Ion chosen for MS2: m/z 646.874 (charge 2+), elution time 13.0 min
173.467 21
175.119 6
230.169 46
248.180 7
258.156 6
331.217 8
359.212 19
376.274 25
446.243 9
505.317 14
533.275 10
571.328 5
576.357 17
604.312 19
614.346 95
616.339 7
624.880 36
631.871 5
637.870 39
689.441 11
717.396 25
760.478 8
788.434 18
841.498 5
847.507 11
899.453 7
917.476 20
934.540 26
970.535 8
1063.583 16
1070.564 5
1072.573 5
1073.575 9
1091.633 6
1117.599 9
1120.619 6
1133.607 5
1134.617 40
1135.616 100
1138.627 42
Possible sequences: {"[TMT6plex]-ESSALAEK[TMT6plex]": "99%"}
Mods: a TMT 6/10/11-plex tag on the N-terminus and a TMT 6/10/11-plex tag on K8 | Monoisotopic mass: 1291.7389 Da | Share of listed intensity explained: 42% | Cleavages seen: 7 of 7 | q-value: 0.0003 | Protein: t-SNARE coiled-coil homology domain-containing protein (CTHT_0013500, G0S1G3) | Measured neutral mass: 1291.733 Da
Annotated peaks:
  230.17 whole tag
  331.22 a1
  359.21 b1
  376.27 y1
  446.24 b2
  505.32 y2
  533.28 b3
  576.36 y3
  604.31 b4
  637.87 p-H2O++
  689.44 y4
  717.40 b5
  760.48 y5
  788.43 b6
  847.51 y6
  917.48 b7
  934.54 y7

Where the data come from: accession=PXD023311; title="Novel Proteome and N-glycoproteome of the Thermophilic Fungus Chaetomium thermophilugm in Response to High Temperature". Source organism: Thermochaetoides thermophila. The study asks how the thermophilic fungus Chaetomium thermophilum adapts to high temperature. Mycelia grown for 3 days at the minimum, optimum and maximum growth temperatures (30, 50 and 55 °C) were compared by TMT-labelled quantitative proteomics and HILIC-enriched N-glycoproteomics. Experimental condition: strain: CGMCC 3.17990; material: mycelium; medium: CCM medium; time: 3 days growth; temperature: 30, 50 and 55 °C mixed in one TMT set; fraction: 7. Protease: trypsin. Fragmentation was carried out by HCD, with Q Exactive Plus as the instrument.